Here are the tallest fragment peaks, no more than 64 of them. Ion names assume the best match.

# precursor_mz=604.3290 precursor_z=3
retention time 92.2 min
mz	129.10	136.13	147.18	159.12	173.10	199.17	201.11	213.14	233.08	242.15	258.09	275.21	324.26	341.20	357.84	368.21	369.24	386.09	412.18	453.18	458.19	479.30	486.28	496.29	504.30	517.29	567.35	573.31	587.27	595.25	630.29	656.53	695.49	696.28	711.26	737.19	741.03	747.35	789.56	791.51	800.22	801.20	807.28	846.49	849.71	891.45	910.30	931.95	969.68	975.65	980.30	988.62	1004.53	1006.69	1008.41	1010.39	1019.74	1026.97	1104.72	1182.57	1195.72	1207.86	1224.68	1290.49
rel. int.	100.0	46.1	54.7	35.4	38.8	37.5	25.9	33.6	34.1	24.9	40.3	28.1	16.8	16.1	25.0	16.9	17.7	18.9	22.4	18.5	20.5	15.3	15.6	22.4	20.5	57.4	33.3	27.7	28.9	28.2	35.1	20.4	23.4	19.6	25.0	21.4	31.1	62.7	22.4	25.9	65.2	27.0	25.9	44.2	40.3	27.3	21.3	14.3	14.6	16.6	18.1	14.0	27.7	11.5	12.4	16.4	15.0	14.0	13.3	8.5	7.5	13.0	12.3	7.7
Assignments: 147.18 is y1, 275.21 is y2, 517.29 is y4, 630.29 is y5, 891.45 is y7, 1004.53 is y8, 800.22 is y13++, 849.71 is y14++, 213.14 is b2, 807.28 is b7, 129.10 is y1-H2O, 258.09 is y2-NH3, 695.49 is b12-H2O++
Possible identities: {"(ac)-AVTQEHVLNFLLEQK": 0.99}
Mods: acetylation on the N-terminus
Formula: C82H131N21O25
Calculated mass: 1809.9625 Da
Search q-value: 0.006
Source protein: Ankyrin repeat domain-containing protein SOWAHA (sowaha.S, A0A1L8GVB3)
Protein positions: 2-16
Taxon: Xenopus laevis
Precursor neutral mass: 1809.965 Da

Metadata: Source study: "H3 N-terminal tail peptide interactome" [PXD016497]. Sample: Xenopus laevis. Sample conditions: material: egg extract; extract: biotinylated H3.3 N-terminal tail peptide pull-down, streptavidin beads. Protein digestion was performed with trypsin. Data were collected with HCD fragmentation on Orbitrap Fusion. Expect fragment mass errors of up to 0.5 m/z.